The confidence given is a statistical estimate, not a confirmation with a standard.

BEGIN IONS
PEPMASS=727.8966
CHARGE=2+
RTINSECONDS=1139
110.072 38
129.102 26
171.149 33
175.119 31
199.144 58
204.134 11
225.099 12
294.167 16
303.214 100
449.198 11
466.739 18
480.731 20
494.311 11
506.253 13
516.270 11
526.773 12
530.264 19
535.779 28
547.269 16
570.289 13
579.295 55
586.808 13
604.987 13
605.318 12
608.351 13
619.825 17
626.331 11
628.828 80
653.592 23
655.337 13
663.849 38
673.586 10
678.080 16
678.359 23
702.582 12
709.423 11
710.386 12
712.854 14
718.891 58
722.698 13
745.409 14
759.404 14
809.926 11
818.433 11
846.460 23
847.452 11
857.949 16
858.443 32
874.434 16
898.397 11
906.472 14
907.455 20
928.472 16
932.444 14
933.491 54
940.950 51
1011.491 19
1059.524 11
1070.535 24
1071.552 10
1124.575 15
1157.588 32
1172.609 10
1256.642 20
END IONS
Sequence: VVVSHSTHRTFGK, probability 99%
Chemical formula: C64H103N21O18
Precursor error: -0.2 ppm
Share of listed intensity explained: 49%
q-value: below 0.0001
Source protein: Eukaryotic translation initiation factor 3 subunit M (Eif3m, Q99JX4)
Position in protein: 332-344
Order not fixed by the main ion series: R9-F11, G12-K13
Marked peaks:
204.134 → y2
608.351 → y5
745.409 → y6
846.460 → y7
933.491 → y8
1070.535 → y9
535.779 → y9++
1157.588 → y10
579.295 → y10++
1256.642 → y11
628.828 → y11++
678.359 → y12++
199.144 → b2
710.386 → b7
847.452 → b8
626.331 → b11++
129.102 → y1-H2O
526.773 → y9-H2O++
570.289 → y10-H2O++
619.825 → y11-H2O++
171.149 → a2
718.891 → p-H2O++
225.099 → int(SH)
294.167 → int(HR)
110.072 → imm. H
Probably co-isolated: GTFSHRHHVLHDQNVDKR/3 at m/z 728.37, with y1 175.119, y2 303.214, y7 874.434, y8 1011.491, b9 1059.524, y9 1124.575, b10 1172.609

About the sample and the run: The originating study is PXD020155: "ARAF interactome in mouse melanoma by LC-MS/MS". Species sampled: Mus musculus. Sample conditions: strain: NRAS-mutated mouse melanoma cells; material: cultured melanoma cells; medium: HAM F-12 with 10% fetal bovine serum; extract: anti-ARAF immunoprecipitation, on-bead tryptic digest. Protease used: trypsin. Instrument = Q Exactive HF-X; fragmentation = HCD.